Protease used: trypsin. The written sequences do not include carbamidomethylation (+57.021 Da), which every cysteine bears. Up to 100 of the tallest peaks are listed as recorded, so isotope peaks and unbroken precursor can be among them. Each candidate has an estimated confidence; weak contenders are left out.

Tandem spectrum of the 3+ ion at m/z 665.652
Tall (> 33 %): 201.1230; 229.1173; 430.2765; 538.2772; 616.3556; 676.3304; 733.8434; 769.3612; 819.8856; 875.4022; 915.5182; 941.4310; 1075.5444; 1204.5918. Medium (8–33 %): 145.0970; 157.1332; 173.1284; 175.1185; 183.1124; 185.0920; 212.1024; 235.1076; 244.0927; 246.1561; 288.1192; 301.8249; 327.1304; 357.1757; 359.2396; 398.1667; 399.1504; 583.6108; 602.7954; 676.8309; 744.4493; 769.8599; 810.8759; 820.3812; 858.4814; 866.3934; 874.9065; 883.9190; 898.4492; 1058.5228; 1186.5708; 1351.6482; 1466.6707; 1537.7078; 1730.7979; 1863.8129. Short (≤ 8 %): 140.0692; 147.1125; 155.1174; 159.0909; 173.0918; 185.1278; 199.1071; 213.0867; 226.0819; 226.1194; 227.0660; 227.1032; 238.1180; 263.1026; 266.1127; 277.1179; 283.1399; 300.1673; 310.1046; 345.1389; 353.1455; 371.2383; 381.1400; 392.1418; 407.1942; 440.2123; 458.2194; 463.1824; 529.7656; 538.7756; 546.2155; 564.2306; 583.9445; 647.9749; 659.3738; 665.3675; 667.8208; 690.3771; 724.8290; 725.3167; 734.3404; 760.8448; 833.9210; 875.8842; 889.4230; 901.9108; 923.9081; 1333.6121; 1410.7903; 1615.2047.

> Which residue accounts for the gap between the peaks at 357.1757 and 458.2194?
The residue mass of threonine (T) is 101.0477, which matches the gap of 101.0437.

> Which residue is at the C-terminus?
R, that is, arginine.

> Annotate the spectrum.
y1 175.1185 | y2 246.1561 | y3 359.2396 | y4 430.2765 | y5 616.3556 | y6 744.4493 | y8 915.5182 | y9 1075.5444 | y9(2+) 538.2772 | y10 1204.5918 | y10(2+) 602.7954 | y11 1351.6482 | y11(2+) 676.3304 | y12 1466.6707 | y12(2+) 733.8434 | y13 1537.7078 | y13(2+) 769.3612 | y14(2+) 819.8856 | y15(2+) 883.9190 | y16(2+) 941.4310 | b2 229.1173 | b3 357.1757 | b4 458.2194 | b15(2+) 875.4022 | y5-NH3(2+) 300.1673 | y9-NH3 1058.5228 | y9-NH3(2+) 529.7656 | y10-H2O 1186.5708 | y11-NH3(2+) 667.8208 | y13-NH3(2+) 760.8448 | y14-H2O(2+) 810.8759 | y15-H2O(2+) 874.9065 | b4-H2O 440.2123 | b15-H2O(2+) 866.3934 | b16-H2O(2+) 901.9108 | a2 201.1230 | TA-CO internal 145.0970 | AI-CO internal 157.1332 | TA internal 173.0918 | AI internal 185.1278 | DF-CO internal 235.1076 | DQ internal 244.0927 | DF internal 263.1026 | FE internal 277.1179 | TAD internal 288.1192 | DQT-H2O internal 327.1304 | DQT internal 345.1389 | DFE internal 392.1418 | ADFE internal 463.1824 | imm. W 159.0909 | y9(2+) M+1 538.7756 | y11(2+) M+1 676.8309 | y12(2+) M+1 734.3404 | y13(2+) M+1 769.8599 | y14(2+) M+1 820.3812

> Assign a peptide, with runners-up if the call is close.
1. LDQTADFECGNKWAIAR	secure

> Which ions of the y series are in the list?
y1, y2, y3, y4, y5, y6, y8, y9, y10, y11, y12, y13, y14, y15 and y16.

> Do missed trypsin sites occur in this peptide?
Yes, 1; the enzyme did not cut after K12.

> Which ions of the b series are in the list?
b2, b3, b4 and b15.